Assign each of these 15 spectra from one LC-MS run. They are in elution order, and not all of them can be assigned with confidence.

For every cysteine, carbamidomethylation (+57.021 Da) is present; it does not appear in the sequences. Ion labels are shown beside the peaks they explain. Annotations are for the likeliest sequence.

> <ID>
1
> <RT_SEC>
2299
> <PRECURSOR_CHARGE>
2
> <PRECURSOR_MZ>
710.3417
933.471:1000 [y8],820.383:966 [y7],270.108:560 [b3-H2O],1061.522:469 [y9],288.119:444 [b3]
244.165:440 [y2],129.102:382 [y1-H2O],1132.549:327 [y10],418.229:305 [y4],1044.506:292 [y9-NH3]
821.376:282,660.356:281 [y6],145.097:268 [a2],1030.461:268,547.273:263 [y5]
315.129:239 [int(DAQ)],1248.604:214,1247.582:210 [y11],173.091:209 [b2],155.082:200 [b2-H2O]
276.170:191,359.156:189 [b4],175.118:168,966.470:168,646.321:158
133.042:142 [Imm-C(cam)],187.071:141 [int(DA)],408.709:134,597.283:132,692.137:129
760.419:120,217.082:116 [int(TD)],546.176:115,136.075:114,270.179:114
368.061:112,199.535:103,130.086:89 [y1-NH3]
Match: ATDAQLCLESSPK (almost certain)
Stretches of unproven order: A1-T2, P12-K13

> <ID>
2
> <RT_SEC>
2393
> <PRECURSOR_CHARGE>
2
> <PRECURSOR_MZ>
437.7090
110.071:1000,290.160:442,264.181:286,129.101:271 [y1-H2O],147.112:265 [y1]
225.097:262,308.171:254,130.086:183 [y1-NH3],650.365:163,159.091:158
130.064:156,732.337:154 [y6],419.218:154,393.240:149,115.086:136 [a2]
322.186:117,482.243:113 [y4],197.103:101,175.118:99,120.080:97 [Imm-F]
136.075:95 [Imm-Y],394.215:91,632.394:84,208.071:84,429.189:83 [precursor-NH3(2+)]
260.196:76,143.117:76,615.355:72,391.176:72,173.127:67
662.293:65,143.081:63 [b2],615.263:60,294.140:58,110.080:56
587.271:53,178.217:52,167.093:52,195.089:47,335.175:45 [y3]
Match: AASYFGMK (almost certain)
Stretches of unproven order: S3-Y4, G6-M7

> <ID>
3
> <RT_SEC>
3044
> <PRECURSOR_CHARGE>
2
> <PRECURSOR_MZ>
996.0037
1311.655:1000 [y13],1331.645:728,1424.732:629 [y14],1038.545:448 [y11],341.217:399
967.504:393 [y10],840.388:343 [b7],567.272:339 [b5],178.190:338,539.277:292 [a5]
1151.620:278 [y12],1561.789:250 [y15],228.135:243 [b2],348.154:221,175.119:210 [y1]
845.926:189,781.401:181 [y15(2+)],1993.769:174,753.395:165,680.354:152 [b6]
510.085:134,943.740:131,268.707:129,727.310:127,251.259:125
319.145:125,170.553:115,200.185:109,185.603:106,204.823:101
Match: INMAHLCIAGSHAVNGVAR (highly likely)
Stretches of unproven order: I1-N2, M3-A4, G10-A18

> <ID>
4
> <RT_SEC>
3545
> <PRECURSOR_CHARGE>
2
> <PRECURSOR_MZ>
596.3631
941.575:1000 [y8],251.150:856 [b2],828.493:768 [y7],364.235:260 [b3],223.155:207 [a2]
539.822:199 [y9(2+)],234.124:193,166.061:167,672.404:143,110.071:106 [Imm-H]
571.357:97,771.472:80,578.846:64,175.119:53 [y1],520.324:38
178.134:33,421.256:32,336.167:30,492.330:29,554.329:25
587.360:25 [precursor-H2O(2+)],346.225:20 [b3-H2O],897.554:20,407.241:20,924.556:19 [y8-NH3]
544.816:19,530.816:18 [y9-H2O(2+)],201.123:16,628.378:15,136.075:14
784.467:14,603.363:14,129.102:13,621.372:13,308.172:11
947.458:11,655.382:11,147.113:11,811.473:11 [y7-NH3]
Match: LHLTLPQTLR (more likely than not)

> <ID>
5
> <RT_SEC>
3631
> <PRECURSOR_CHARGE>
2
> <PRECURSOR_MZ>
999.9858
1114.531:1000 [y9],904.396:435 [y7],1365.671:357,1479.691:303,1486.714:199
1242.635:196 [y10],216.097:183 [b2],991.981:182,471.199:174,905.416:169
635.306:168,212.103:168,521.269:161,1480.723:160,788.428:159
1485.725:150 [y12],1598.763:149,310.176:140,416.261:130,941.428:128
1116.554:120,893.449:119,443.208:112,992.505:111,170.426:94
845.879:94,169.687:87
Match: SQGQLNEKPLPEGWEMR (highly likely)
Stretches of unproven order: S1-Q2, G3-L5, N6-E7, P9-L10, P11-R17

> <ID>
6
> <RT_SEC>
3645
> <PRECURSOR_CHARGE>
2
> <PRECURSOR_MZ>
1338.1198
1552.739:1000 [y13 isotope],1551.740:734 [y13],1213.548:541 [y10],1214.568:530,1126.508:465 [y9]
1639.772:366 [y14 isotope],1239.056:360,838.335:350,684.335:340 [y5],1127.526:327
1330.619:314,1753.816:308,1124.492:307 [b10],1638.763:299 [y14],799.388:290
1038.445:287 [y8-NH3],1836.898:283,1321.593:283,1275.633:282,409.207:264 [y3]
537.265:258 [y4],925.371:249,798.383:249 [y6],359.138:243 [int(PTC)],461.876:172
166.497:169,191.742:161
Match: AKPTCTTYNSPQLSAQENFQFDK (highly likely)
Stretches of unproven order: A1-N9, P11-L13, A15-E17, F21-K23

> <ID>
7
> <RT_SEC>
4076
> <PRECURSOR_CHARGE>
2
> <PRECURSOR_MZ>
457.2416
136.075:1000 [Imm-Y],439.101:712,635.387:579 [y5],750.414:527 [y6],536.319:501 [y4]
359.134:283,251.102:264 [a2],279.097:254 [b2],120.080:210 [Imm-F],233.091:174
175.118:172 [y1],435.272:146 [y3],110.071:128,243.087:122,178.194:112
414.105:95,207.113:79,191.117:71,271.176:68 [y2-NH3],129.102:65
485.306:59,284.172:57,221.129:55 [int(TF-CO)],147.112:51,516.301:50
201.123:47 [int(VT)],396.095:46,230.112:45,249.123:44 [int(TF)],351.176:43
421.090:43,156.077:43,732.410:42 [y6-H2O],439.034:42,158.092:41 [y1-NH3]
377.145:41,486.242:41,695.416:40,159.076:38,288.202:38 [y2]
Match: YDVTFLR (almost certain)
Stretches of unproven order: none

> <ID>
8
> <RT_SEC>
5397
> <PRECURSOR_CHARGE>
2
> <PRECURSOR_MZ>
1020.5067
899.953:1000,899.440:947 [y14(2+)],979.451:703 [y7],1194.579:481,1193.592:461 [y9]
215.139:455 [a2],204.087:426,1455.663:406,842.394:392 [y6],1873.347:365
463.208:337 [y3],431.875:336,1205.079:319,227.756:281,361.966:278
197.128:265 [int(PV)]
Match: EIPVFNFTIHEIHCQR (highly likely)
Stretches of unproven order: E1-I2, P3-F7, T8-I9, E11-H13, C14-R16

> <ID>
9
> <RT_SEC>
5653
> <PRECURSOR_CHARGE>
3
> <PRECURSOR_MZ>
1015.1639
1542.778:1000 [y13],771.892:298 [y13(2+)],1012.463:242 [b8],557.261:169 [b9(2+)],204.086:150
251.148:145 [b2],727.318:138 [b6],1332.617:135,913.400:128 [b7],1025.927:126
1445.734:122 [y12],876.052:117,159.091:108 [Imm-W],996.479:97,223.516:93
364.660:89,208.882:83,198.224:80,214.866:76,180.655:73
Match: HLCTNTWVTSTSIPIDTDEERPVMLK (highly likely)
Stretches of unproven order: H1-L2, C3-T6, S10-I13, I15-K26

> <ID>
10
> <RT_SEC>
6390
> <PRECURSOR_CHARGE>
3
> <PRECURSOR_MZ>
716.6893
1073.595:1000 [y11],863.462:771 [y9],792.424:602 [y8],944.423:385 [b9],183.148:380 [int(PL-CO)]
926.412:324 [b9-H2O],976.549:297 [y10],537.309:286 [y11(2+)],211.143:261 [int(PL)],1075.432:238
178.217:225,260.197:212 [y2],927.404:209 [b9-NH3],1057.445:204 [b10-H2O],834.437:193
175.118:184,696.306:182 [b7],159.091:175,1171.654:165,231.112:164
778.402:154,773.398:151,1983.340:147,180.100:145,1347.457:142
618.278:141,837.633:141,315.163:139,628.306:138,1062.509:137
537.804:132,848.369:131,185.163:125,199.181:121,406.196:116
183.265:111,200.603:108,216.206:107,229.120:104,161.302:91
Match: GTHSQGQFTMPLAGMSLGSLK (highly likely)
Stretches of unproven order: G1-Q7, F8-T9, G14-S19, L20-K21

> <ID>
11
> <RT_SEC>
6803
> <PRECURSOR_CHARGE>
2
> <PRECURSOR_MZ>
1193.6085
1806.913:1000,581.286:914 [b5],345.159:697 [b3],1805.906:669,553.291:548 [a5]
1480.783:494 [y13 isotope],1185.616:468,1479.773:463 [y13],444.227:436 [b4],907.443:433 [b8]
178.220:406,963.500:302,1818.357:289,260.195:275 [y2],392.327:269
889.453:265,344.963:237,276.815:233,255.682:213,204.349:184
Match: CIAVHPTQPFILTSSDDMLIK (highly likely)
Stretches of unproven order: C1-A3, P6-Q8, P9-L19, I20-K21

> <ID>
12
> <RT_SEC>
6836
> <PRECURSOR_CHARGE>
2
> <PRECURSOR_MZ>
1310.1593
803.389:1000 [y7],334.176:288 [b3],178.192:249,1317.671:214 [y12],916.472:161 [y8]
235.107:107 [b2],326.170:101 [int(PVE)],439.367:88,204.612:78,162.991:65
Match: SFVLPVESTQDVSSQVIPESSEVR (about even)

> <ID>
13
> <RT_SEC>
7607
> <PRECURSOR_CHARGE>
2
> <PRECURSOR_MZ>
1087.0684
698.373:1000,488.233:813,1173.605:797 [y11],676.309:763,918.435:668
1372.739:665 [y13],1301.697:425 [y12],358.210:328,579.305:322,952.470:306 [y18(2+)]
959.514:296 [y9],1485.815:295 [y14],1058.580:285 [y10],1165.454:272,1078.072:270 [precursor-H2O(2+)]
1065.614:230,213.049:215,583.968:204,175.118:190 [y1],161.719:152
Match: GLVSSDELAKDVTGAEALLER (highly likely)
Stretches of unproven order: G1-V3, S4-E7, T13-E20

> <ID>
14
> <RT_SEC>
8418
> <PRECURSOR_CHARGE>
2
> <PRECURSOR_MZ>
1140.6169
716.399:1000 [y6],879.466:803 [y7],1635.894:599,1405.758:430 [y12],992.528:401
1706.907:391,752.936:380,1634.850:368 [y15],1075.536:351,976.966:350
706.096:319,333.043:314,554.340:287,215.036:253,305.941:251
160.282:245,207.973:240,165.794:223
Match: FVAGSLAGATAQTIIYPMEVLK (about even)

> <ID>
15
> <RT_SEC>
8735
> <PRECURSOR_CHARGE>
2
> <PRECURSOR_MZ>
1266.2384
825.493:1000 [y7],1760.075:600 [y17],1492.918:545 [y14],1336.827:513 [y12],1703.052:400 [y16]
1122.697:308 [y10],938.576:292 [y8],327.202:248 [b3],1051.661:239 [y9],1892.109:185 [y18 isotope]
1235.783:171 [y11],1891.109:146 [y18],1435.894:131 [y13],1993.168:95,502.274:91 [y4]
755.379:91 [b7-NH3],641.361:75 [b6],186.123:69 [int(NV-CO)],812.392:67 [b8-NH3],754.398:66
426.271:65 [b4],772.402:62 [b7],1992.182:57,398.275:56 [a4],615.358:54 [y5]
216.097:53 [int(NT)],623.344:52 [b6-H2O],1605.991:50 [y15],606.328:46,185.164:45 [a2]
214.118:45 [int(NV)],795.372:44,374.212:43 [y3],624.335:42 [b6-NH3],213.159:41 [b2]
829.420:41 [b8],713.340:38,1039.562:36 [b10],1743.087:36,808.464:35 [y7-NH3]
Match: VLNVNTMGPIGVTLALLPLLQQAR (almost certain)
Stretches of unproven order: V1-L2, N5-T6, P18-L19, Q22-R24

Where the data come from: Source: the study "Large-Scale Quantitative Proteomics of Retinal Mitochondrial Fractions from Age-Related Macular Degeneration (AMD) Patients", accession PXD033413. Sample from Homo sapiens. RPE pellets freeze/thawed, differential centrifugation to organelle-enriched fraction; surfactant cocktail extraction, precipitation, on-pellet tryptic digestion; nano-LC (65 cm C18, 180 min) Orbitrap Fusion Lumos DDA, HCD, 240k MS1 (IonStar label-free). Proteolysis: trypsin. Spectra were acquired on Orbitrap Fusion Lumos.